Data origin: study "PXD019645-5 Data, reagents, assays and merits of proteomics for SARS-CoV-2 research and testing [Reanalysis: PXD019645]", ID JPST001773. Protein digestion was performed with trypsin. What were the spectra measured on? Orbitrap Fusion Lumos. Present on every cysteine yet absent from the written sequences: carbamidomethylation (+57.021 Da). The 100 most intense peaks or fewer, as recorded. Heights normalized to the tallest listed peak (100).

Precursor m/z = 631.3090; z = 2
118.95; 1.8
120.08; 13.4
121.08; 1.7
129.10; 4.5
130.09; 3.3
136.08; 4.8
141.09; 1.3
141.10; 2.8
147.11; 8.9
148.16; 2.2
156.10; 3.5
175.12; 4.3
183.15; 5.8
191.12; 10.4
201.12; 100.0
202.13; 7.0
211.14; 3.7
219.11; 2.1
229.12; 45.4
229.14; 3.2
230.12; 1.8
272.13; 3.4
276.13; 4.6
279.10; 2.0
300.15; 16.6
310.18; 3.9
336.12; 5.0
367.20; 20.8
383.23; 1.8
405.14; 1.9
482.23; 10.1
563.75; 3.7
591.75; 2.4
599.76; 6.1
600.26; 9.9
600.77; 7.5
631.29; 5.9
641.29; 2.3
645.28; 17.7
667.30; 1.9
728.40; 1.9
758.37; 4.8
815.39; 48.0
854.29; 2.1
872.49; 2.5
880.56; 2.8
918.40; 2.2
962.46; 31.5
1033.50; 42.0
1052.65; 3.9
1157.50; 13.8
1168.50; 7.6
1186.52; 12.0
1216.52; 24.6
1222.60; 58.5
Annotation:
y_1	147.11
y_2	310.18
y_3	367.20
y_4	482.23
y_5	645.28
y_6	758.37
y_7	815.39
y_8	962.46
y_9	1033.50
b_2	229.12
b_3	300.15
y_1-H2O	129.10
y_1-NH3	130.09
a_2	201.12
int(AF-CO)	191.12
int(AF)	219.11
int(AFG)	276.13
int(YD)	279.10
int(YDG)	336.12
F immonium	120.08
Y immonium	136.08
F immonium 13C	121.08
a_2 13C	202.13
b_2 13C	230.12
Hits:
#1 DIAFGLYDGYK | firm
Molecular formula: C60H84N12O18
Precursor mass error: +0.6 ppm
Intensity explained: 66%